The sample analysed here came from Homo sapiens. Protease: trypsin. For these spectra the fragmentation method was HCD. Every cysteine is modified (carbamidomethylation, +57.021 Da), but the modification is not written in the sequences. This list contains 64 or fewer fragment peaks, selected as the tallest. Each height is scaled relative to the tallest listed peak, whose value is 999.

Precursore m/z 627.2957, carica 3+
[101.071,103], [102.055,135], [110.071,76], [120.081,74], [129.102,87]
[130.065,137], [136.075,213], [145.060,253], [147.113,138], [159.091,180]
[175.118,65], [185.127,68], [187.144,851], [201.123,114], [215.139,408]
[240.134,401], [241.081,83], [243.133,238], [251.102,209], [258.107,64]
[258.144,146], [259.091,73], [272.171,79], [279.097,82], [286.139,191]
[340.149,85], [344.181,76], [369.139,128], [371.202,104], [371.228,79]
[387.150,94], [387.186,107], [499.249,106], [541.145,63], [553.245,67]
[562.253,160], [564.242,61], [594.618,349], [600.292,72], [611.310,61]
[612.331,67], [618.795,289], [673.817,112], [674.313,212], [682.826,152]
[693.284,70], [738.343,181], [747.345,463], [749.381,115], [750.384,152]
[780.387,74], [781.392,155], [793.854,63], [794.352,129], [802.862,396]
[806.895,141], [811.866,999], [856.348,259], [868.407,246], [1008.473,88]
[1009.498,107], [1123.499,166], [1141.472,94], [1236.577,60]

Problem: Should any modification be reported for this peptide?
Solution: Yes. To report: carbamylation on the N-terminus.

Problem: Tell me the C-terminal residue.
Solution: Lysine, written K.

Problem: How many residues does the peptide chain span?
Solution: Length: 15 residues.

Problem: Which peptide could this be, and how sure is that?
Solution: [Carbamyl]-TIEEQLDEEHLESHK [near certain]

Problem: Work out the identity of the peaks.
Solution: imm Q = 101.071, imm E = 102.055, imm H = 110.071, y1-H2O = 129.102, b1 = 145.060, y1 = 147.113, internal-IE-CO = 215.139, b2-H2O = 240.134, internal-EE-H2O = 241.081, internal-IE = 243.133, internal-EQ = 258.107, b2 = 258.144, internal-EE = 259.091, internal-EEQ-H2O = 369.139, y3 = 371.202, internal-EEQ = 387.150, b3 = 387.186, y9-H2O++ = 553.245, y9++ = 562.253, y10++ = 618.795, y11-H2O++ = 673.817, y11-NH3++ = 674.313, y11++ = 682.826, y12-H2O++ = 738.343, y12++ = 747.345, y6 = 750.384, y13-H2O++ = 802.862, y13++ = 811.866, y14++ = 868.407, y8 = 1008.473, y9 = 1123.499, y10 = 1236.577

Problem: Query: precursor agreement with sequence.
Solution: The theoretical value, m/z 627.2938, yields a relative error of +3.0 ppm.

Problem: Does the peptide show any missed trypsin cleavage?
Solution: Count: 0.

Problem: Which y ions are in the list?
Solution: y1, y3, y6, y8, y9, y10, y11, y12, y13 and y14.

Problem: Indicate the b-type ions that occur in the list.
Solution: b1, b2 and b3.